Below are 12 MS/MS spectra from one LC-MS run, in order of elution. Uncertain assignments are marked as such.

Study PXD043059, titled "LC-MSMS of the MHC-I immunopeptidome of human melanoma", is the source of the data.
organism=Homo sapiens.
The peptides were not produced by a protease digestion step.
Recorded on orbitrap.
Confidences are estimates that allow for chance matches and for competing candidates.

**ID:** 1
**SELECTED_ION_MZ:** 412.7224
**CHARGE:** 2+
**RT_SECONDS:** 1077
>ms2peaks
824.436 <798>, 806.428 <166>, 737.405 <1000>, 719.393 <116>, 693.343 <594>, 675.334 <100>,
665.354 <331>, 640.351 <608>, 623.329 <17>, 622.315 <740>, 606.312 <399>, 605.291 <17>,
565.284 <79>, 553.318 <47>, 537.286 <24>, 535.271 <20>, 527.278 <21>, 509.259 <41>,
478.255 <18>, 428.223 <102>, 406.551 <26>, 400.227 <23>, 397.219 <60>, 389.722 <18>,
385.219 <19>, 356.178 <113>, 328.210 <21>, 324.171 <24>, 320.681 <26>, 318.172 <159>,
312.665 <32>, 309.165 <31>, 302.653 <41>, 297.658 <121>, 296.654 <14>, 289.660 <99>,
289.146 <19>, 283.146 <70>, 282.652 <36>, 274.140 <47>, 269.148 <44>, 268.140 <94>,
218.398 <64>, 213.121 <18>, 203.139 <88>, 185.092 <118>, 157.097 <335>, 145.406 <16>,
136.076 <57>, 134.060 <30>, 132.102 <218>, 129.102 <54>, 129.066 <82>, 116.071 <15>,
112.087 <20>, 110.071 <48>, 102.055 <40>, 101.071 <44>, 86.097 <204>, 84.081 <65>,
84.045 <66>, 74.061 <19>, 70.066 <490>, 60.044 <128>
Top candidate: SPSRHGAL (almost certain)
Intensity explained: 69%
Peak assignments: a1 60.044, imm(P) 70.066, imm(L/I) 86.097, int GA-CO 101.071, imm(H) 110.071, imm(R-NH3) 112.087, int GA 129.066, y1 132.102, a2 157.097, b2 185.092, y2 203.139, b5-H2O++ 274.140, b5++ 283.146, b6-H2O++ 302.653, y6++ 320.681, y4 397.219, a4 400.227, b4 428.223, int PSRH 478.255, int PSRHG 535.271, a5 537.286, y5 553.318, b5 565.284, int PSRHGA 606.312, y6-NH3 623.329, y6 640.351, b7-H2O 675.334, b7 693.343, y7-H2O 719.393, y7 737.405, parent 824.436

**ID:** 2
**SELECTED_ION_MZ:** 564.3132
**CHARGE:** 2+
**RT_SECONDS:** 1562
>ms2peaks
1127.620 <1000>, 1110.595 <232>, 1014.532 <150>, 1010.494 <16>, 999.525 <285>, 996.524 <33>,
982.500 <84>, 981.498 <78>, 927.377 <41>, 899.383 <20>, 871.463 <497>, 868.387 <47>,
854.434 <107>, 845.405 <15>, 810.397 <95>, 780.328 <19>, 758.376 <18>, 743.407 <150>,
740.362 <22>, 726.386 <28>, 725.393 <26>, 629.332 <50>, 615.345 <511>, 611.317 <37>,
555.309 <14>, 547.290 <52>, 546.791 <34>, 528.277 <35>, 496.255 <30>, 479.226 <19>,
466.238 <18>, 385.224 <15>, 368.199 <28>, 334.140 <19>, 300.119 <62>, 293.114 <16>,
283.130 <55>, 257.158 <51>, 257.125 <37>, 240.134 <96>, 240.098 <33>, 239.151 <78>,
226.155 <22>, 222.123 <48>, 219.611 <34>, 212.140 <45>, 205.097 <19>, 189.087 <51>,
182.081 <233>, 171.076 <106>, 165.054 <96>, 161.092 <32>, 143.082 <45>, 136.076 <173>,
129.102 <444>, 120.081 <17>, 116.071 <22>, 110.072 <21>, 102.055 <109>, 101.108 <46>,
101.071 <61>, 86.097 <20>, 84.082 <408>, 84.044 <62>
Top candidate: KQQQPTREL (almost certain)
Intensity explained: 59%
Peak assignments: imm(E-H2O) 84.044, imm(K-NH3) 84.082, imm(L/I) 86.097, imm(Q) 101.071, a1 101.108, imm(E) 102.055, b2-H2O 239.151, b2-NH3 240.134, b2 257.158, b3-NH3 368.199, b3 385.224, b4-NH3 496.255, parent-H2O++ 555.309, y5 615.345, y6-H2O 725.393, y6-NH3 726.386, y6 743.407, y7-NH3 854.434, y7 871.463, y8-NH3 982.500, b8 996.524, y8 999.525, parent 1127.620

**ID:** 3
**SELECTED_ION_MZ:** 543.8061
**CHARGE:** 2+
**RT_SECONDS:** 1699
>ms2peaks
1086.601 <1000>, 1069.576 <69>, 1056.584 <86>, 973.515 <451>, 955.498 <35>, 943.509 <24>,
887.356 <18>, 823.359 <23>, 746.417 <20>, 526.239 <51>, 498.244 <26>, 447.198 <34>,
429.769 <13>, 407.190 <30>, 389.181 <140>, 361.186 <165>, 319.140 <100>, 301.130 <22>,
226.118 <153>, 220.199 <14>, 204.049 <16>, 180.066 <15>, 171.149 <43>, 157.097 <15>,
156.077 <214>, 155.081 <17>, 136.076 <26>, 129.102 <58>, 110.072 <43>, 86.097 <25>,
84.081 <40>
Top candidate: SPRAQATSRL (about even)
Peak assignments: imm(L/I) 86.097, a2 157.097, y7 746.417, b9 955.498, parent 1086.601

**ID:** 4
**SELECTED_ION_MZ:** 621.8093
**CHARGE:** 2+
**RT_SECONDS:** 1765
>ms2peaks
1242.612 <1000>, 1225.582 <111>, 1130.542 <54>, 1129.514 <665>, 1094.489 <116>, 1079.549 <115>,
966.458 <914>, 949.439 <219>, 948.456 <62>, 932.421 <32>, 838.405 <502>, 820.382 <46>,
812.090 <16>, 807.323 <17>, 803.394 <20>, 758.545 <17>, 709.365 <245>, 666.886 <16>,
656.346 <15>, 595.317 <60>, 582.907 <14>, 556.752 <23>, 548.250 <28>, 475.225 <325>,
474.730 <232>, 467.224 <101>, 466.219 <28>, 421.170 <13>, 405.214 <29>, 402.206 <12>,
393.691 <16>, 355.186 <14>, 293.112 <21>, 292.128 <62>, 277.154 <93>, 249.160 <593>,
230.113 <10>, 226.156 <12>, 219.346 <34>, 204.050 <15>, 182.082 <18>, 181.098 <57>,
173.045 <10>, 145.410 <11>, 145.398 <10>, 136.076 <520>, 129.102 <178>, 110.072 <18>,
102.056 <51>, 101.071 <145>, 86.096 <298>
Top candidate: LYQENKREY (almost certain)
Intensity explained: 86%
Peak assignments: imm(L/I) 86.096, imm(Q) 101.071, imm(E) 102.056, imm(Y) 136.076, y1 182.082, a2 249.160, b2 277.154, int YQ 292.128, y2-H2O 293.112, y5++ 355.186, b3 405.214, int YQE 421.170, y3 467.224, y7-H2O++ 474.730, y7-NH3++ 475.225, y8-NH3++ 556.752, y4 595.317, y5 709.365, y6-H2O 820.382, y6 838.405, y7-H2O 948.456, y7-NH3 949.439, y7 966.458, y8 1129.514, parent 1242.612

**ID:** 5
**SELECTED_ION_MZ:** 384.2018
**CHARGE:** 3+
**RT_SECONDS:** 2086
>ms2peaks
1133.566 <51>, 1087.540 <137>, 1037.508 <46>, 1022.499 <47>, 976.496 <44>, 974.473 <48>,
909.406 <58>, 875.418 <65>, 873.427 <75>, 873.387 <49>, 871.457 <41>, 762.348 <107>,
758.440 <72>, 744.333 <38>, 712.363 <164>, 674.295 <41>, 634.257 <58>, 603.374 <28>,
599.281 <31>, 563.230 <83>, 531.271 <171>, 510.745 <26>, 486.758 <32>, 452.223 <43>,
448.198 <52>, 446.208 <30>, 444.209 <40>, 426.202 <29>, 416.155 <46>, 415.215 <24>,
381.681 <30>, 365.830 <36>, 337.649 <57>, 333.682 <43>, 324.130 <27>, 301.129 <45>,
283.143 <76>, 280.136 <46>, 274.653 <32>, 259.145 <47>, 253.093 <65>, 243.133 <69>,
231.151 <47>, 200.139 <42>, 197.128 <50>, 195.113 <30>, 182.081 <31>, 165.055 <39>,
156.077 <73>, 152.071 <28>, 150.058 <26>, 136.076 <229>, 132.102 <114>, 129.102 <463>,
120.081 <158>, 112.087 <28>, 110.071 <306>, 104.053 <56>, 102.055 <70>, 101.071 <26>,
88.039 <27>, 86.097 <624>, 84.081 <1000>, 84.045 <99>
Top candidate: KFYHDAKEI (almost certain)
Intensity explained: 61%
Peak assignments: imm(E-H2O) 84.045, imm(K-NH3) 84.081, imm(L/I) 86.097, imm(D) 88.039, imm(E) 102.055, imm(H) 110.071, imm(F) 120.081, y1 132.102, imm(Y) 136.076, y2-H2O 243.133, b2-NH3 259.145, b4-NH3++ 280.136, int HDA 324.130, b5-NH3++ 337.649, b6++ 381.681, int YHD 416.155, int DAKE 444.209, int FYH 448.198, int HDAK 452.223, b5-NH3 674.295, y6 712.363, b6-H2O 744.333, b6 762.348, b7-NH3 873.427, y7 875.418, y8 1022.499

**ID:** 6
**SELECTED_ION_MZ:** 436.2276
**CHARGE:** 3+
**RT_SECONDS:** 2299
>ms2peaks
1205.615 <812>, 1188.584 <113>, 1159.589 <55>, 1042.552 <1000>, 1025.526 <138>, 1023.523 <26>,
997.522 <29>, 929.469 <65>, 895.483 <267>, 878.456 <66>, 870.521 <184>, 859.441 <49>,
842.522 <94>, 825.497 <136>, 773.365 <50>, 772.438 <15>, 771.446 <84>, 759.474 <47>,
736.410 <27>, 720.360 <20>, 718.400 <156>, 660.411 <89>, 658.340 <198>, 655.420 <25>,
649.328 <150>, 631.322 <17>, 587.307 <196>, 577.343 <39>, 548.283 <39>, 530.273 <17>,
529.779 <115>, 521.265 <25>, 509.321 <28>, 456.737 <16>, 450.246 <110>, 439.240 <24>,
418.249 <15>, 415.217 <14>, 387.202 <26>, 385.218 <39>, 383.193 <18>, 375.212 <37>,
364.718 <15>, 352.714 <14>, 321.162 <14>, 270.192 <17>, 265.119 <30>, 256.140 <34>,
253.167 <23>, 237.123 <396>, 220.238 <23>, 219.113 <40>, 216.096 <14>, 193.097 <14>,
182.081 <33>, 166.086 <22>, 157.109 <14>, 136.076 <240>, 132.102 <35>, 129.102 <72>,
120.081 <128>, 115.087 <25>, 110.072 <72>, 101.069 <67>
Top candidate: TYLRDAHRQF (almost certain)
Intensity explained: 64%
Peak assignments: imm(H) 110.072, imm(F) 120.081, imm(Y) 136.076, y1 166.086, a2 237.123, b2 265.119, int LR 270.192, y5-NH3++ 321.162, int LRD 385.218, y3 450.246, int YLRD 548.283, y4 587.307, b5-H2O 631.322, b5 649.328, y5 658.340, b6 720.360, y6 773.365, y7 929.469, y8-NH3 1025.526, y8 1042.552, y9-NH3 1188.584, y9 1205.615

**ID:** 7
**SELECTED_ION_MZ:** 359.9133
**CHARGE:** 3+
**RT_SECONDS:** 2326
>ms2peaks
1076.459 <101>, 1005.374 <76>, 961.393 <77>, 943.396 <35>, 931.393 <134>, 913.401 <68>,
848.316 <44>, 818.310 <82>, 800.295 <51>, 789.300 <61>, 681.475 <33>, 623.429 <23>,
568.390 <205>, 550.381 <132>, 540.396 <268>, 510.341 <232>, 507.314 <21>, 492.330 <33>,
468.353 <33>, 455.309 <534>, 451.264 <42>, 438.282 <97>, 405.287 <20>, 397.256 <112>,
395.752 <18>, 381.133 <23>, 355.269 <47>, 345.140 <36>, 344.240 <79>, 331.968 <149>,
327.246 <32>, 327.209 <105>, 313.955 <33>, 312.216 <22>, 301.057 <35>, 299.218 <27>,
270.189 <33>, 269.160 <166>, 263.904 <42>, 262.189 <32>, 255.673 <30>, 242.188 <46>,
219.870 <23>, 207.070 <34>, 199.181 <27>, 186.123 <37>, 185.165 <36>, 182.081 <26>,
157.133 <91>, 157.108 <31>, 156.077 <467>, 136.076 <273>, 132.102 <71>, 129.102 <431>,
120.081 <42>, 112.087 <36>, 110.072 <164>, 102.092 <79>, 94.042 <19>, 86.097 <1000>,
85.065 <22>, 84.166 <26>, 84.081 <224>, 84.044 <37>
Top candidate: RLGKILKIH (almost certain)
Intensity explained: 62%
Peak assignments: imm(K-NH3) 84.081, imm(L/I) 86.097, imm(H) 110.072, imm(R-NH3) 112.087, y1 156.077, int GK 186.123, int KI 242.188, y4++ 255.673, y2 269.160, b2 270.189, a3 299.218, y5++ 312.216, b3 327.209, int KIL 355.269, y3 397.256, b7++ 405.287, b4-NH3 438.282, b4 455.309, int ILKI 468.353, y4-H2O 492.330, y4 510.341, a5 540.396, b5-H2O 550.381, b5 568.390, y5 623.429, b6 681.475

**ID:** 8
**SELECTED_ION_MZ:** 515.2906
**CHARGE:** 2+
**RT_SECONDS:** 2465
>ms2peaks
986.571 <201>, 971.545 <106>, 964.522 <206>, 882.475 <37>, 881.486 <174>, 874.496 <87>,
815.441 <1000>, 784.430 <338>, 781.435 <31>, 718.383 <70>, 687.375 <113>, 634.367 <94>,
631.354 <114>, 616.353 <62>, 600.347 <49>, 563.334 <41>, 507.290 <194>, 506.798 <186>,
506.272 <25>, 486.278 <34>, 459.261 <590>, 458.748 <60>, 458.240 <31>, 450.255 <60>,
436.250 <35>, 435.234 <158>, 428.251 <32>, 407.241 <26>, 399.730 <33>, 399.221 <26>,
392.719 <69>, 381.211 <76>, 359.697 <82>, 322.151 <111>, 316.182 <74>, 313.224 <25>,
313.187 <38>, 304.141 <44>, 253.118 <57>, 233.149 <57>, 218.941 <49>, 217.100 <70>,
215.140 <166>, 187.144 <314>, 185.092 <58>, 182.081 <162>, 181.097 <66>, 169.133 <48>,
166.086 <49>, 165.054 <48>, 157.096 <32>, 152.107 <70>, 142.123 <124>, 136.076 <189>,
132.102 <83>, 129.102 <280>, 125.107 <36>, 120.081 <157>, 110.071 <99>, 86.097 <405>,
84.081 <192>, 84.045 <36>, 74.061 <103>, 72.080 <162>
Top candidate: LTPSHIKAY (almost certain)
Intensity explained: 47%
Peak assignments: imm(T) 74.061, imm(K-NH3) 84.081, imm(L/I) 86.097, imm(H) 110.071, imm(Y) 136.076, y1 182.081, a2 187.144, b2 215.140, y2 253.118, int PSH-H2O 304.141, int IKA 313.224, y5++ 316.182, int PSH 322.151, y6++ 359.697, y3 381.211, b4 399.221, int PSHI 435.234, y8++ 458.748, int PSHIK 563.334, y5 631.354, int PSHIKA 634.367, y6 718.383, y7 815.441

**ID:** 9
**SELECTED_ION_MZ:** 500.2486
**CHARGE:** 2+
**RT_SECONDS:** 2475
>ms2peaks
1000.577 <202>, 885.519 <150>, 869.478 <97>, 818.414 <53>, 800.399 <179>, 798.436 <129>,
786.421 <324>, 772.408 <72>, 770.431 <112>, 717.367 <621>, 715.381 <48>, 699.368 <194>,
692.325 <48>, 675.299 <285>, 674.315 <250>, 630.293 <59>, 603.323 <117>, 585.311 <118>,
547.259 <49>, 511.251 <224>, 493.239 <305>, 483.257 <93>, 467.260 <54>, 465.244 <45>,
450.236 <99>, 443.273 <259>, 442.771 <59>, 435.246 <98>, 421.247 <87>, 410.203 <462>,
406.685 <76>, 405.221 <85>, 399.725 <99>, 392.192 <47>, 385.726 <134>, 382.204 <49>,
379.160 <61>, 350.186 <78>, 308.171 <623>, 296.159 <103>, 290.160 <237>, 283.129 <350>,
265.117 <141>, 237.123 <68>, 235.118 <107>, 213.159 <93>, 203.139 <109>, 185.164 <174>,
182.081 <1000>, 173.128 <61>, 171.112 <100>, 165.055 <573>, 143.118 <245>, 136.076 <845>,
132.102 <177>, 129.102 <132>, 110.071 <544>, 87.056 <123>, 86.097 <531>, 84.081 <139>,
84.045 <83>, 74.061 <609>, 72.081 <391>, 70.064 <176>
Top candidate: AVHPPTNTY (almost certain)
Intensity explained: 62%
Peak assignments: imm(P) 70.064, imm(V) 72.081, imm(T) 74.061, imm(N) 87.056, imm(H) 110.071, imm(Y) 136.076, a2 143.118, b2 171.112, y1 182.081, int HP 235.118, y2-H2O 265.117, y2 283.129, b3-H2O 290.160, int PPT 296.159, b3 308.171, b7-H2O++ 350.186, y3-H2O 379.160, b4 405.221, y7-NH3++ 406.685, int PPTN 410.203, int PPTNT 511.251, b6-H2O 585.311, b6 603.323, y6-H2O 674.315, y6-NH3 675.299, y6 692.325, b7 717.367, b8-H2O 800.399, b8 818.414

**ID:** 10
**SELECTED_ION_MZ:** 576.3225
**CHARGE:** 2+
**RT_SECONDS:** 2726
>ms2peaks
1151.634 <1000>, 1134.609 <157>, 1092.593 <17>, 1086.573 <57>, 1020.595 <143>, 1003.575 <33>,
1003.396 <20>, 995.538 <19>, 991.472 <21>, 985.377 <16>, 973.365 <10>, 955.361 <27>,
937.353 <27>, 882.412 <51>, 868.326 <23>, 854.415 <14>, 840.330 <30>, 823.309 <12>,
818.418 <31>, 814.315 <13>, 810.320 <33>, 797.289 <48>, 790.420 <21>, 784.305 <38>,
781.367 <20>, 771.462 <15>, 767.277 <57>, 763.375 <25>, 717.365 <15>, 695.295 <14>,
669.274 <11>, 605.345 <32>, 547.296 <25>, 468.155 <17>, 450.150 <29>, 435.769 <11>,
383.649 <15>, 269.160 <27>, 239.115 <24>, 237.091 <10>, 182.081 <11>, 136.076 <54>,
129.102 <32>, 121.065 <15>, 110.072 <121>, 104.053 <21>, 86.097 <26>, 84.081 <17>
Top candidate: RFKDRIVSM (highly likely)
Intensity explained: 46%
Peak assignments: imm(K-NH3) 84.081, imm(L/I) 86.097, imm(M) 104.053, y2 237.091, b4 547.296, y5 605.345, y8 995.538, parent 1151.634

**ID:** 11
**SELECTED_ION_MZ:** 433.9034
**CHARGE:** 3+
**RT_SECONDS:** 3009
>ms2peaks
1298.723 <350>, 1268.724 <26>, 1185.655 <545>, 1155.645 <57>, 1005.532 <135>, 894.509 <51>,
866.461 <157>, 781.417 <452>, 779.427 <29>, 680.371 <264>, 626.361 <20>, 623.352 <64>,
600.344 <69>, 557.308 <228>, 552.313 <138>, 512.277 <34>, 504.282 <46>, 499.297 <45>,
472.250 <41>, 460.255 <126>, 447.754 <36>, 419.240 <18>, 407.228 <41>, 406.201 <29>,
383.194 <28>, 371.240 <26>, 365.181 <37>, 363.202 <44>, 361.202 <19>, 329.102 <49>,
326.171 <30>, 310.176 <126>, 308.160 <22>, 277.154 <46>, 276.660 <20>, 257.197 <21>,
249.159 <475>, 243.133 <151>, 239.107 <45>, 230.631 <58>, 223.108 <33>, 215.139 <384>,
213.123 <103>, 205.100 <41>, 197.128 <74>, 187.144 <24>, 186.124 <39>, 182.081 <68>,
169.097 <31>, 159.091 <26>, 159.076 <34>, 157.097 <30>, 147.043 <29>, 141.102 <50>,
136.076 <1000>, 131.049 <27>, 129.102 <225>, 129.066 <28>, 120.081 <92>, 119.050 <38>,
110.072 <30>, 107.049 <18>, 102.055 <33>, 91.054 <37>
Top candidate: YIEITGAGGKKY (almost certain)
Intensity explained: 56%
Peak assignments: imm(E) 102.055, int GA 129.066, imm(Y) 136.076, int TG 159.076, y1 182.081, int GK 186.124, int IT-CO 187.144, int IT-H2O 197.128, int IT 215.139, int IE 243.133, a2 249.159, int KK 257.197, y5++ 276.660, b2 277.154, y2 310.176, int GGKK 371.240, b3 406.201, y9++ 447.754, y10++ 512.277, y5 552.313, y6 623.352, y7 680.371, y8 781.417, y9 894.509, y10-H2O 1005.532

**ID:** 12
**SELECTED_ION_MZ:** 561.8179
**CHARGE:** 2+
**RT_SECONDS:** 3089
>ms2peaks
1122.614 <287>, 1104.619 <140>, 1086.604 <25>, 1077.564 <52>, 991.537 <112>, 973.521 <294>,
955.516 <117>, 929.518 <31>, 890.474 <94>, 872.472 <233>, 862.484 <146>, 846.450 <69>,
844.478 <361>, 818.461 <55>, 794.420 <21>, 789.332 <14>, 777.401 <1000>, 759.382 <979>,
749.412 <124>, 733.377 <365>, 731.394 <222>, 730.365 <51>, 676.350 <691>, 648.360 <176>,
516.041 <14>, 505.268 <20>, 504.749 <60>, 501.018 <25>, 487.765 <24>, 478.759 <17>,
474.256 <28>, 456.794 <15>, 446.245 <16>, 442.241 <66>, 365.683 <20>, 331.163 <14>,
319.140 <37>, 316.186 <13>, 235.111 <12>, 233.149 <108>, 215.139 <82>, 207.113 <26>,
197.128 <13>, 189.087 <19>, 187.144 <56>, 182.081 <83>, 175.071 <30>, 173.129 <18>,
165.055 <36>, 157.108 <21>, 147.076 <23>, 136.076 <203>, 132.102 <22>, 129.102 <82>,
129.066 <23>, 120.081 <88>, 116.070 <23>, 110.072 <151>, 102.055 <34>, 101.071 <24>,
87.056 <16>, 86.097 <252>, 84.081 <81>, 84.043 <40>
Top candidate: RPSTPHTITL (almost certain)
Intensity explained: 58%
Peak assignments: imm(L/I) 86.097, imm(H) 110.072, y1 132.102, int ST 189.087, y2-H2O 215.139, y2 233.149, int TIT 316.186, b4 442.241, a6 648.360, b6 676.350, b7-H2O 759.382, b7 777.401, a8 862.484, b8-H2O 872.472, b8 890.474, b9-H2O 973.521, b9 991.537